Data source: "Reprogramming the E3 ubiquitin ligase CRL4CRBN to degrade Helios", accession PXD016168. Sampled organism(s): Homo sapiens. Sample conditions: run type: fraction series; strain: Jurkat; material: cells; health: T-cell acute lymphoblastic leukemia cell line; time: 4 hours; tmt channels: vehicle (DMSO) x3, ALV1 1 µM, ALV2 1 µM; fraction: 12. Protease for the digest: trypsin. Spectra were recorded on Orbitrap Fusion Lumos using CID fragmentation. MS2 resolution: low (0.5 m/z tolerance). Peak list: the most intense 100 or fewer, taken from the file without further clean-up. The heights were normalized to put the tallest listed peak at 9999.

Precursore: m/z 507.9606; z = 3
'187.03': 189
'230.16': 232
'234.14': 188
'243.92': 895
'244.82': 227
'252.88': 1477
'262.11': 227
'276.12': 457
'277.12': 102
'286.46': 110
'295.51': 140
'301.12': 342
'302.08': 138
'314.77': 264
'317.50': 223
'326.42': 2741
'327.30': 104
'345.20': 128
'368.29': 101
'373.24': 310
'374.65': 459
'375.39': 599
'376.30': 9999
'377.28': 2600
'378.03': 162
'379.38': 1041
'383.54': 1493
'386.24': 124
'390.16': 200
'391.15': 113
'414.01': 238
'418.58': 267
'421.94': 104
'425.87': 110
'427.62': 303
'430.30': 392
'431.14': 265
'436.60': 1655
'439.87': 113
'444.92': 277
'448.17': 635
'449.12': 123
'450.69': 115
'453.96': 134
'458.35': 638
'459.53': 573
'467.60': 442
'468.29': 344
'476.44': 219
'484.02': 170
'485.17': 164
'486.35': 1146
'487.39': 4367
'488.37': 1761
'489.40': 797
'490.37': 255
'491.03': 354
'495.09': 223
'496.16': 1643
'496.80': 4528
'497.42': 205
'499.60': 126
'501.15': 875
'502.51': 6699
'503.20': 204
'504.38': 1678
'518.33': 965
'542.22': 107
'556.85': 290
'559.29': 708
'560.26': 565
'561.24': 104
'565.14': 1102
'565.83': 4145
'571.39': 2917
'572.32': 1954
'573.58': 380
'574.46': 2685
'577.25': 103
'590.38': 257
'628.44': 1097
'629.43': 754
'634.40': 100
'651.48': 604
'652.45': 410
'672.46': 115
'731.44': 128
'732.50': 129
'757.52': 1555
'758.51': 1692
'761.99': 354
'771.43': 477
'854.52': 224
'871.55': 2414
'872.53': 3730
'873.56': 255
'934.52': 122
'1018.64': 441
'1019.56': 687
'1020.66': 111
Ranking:
  [TMT6plex]-DLLGENFQK[TMT6plex] (confidence 99%)
Elemental formula: C63[13C]8H114N14[15N]2O20
Monoisotopic mass: 1520.8604 Da
Mass error: -0.3 ppm
Matched intensity: 47%
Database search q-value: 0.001
From protein: E3 ubiquitin-protein ligase ZNF598 (ZNF598, Q86UK7)
Protein's organism: Homo sapiens
Neutral mass: 1520.860 Da
Peak labels:
y_1 376.30
y_2-NH3 487.39
b_3 571.39
y_3(2+) 326.42
y_1 13C 377.28
b_6 871.55
y_2-NH3 13C 488.37
y_2 504.38
b_6(2+) 436.60
b_5 757.52
y_4(2+) 383.54
y_2(2+) 252.88
y_2-H2O 486.35
b_8-H2O(2+) 565.14
b_4 628.44
b_5(2+) 379.38
b_2 458.35
y_3 651.48
b_7 1018.64
a_2 430.30
b_4(2+) 314.77
b_6-NH3 854.52
y_6(2+) 476.44